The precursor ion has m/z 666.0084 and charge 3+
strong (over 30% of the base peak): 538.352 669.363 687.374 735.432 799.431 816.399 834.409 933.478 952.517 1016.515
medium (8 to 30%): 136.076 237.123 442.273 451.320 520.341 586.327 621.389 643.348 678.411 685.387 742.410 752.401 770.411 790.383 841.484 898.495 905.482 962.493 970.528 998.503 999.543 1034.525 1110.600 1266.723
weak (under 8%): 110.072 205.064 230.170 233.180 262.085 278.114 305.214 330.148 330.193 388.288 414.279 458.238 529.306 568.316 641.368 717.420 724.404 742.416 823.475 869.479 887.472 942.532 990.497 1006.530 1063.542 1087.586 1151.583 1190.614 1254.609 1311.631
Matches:
1. [+304.2071]-HSGTM[+15.9949]VTYGGM[+15.9949]SK[+304.2071] [confident]
PTMs: a TMTpro tag on the N-terminus, oxidation on M5, oxidation on M11 and a TMTpro tag on K13
Calculated monoisotopic mass: 1995.0051 Da
Matched intensity: 83%
Observed mass: 1995.003 Da
Residues the ladder does not order: none
Assigned peaks:
b5 834.409
b7-H2O 1016.515
b5-H2O 816.399
y5-CH4SO 735.432
b4 687.374
y2 538.352
b4-H2O 669.363
b6 933.478
y5 799.431
a6 905.482
y1 451.320
b5-CH4SO 770.411
y6-CH4SO 898.495
b1 442.273
y6 962.493
y4-CH4SO 678.411
b7 1034.525
b3 586.327
y7-CH4SO 999.543
imm(Y) 136.076
y4 742.410
y2-H2O 520.341
b7-CH4SO 970.528
y3-CH4SO 621.389
parent^2+ 998.503
y3 685.387
b2 529.306
y7 1063.542
whole tag 305.214
b9 1254.609
a1 414.279
b6-CH4SO 869.479
a7 1006.530
y4-H2O 724.404
b3-H2O 568.316
int. YGG 278.114
b9-CH4SO 1190.614
b10 1311.631
imm(H) 110.072
b6-H2O^2+ 458.238
int. GM[+15.9949] 205.064
int. GGM[+15.9949] 262.085

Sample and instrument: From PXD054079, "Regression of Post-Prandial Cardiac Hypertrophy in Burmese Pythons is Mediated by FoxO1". The sample material stems from Python bivittatus. Sample conditions: material: heart ventricle tissue; mixed: pooled feeding timepoints (TMT multiplex). Cleaved with trypsin. MS instrument: Q Exactive HF-X. Multiply charged fragments may be listed at their singly charged m/z, since the data were charge-deconvoluted.